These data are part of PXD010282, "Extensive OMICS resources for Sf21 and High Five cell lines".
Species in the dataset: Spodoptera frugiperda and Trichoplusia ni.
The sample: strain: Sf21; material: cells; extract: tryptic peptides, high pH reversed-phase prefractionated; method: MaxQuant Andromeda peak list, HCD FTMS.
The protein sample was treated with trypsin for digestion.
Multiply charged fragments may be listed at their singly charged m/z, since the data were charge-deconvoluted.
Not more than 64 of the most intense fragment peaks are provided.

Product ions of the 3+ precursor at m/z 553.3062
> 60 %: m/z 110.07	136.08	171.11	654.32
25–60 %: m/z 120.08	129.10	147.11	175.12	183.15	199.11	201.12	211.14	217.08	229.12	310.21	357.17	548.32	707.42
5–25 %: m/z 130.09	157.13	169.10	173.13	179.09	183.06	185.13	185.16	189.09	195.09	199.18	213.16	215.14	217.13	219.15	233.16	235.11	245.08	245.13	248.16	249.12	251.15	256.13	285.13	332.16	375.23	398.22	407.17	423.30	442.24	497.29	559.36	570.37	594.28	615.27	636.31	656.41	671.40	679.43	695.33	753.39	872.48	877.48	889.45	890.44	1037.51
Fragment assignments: 147.11 = y(1)+ +K, 248.16 = y(2)+ +T, 442.24 = y(4)+ +GH, 654.32 = y(6)+ +PD, 753.39 = y(7)+ +V, 890.44 = y(8)+ +H, 1037.51 = y(9)+ +F, 199.11 = b(2)+ +PT, 129.10 = y(1)-H2O+, 130.09 = y(1)-NH3+, 636.31 = y(6)-H2O+, 171.11 = a(2)+, 310.21 = internal PLV, 398.22 = internal LFH, 407.17 = internal PDGH, 423.30 = internal PLVL, 497.29 = internal VLFH, 570.37 = internal PLVLF, 707.42 = internal PLVLFH, 110.07 = imm H, 120.08 = imm F
Best hit: PTPLVLFHVPDGHTK
P(correct): 98%
Mods: none | Elemental formula: C78H120N20O20 | Monoisotopic mass: 1656.8988 Da | Mass error: -1.2 ppm | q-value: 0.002 | Precursor neutral mass: 1656.897 Da